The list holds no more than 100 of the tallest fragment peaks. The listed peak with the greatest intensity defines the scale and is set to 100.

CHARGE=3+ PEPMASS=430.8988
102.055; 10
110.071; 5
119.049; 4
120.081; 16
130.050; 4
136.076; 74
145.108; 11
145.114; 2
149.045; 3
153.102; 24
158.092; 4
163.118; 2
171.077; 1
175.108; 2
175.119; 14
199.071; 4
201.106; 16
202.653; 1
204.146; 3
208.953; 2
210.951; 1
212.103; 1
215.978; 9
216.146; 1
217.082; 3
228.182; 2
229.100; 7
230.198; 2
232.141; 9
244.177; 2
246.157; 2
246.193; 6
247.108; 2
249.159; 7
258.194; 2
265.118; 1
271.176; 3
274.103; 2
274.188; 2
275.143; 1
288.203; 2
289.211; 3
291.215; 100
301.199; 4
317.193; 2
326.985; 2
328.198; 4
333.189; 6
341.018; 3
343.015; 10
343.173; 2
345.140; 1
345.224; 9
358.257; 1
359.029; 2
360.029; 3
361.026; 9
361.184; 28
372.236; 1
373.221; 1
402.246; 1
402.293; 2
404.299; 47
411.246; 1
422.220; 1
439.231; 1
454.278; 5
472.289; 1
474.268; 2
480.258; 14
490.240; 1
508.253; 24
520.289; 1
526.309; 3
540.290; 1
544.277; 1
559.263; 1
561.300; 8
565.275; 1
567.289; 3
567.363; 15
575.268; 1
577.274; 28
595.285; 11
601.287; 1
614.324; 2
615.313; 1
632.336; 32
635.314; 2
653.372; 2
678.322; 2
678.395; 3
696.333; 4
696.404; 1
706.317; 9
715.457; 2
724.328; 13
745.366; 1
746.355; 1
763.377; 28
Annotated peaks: 291.215 = y1 +K[iTRAQ4plex]; 404.299 = y2 +I; 202.653 = y2²⁺; 567.363 = y3 +Y; 696.404 = y4 +E; 232.141 = b1 +[iTRAQ4plex]-S; 361.184 = b2 +E; 508.253 = b3 +F; 595.285 = b4 +S; 724.328 = b5 +E; 274.188 = y1-NH3; 678.395 = y4-H2O; 343.173 = b2-H2O; 490.240 = b3-H2O; 577.274 = b4-H2O; 706.317 = b5-H2O; 204.146 = a1; 333.189 = a2; 480.258 = a3; 567.289 = a4; 696.333 = a5; 199.071 = int. SE-H2O; 217.082 = int. SE; 102.055 = imm E; 120.081 = imm F; 136.076 = imm Y; 145.108 = whole tag
Top hit: [iTRAQ4plex]-SEFSEYIK[iTRAQ4plex] [99%]
PTMs: an iTRAQ 4-plex tag on the N-terminus and an iTRAQ 4-plex tag on K8
Monoisotopic mass: 1289.6747 Da
Mass error: -0.1 ppm
Matched intensity: 60%
Bond coverage: 7 of 7
Source protein: EF-hand domain-containing family member C2 (Efhc2, Q9D485)
Protein positions: 496-503
Taxon: Mus musculus
Precursor neutral mass: 1289.675 Da
Order not shown by the fragments: none

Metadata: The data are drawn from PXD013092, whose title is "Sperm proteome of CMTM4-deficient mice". Sample organism: Mus musculus. Sample conditions: material: sperm; itraq mix: Cmtm4 knockout and wild type. Proteins were cut into peptides with trypsin. The instrument in this experiment was Q Exactive.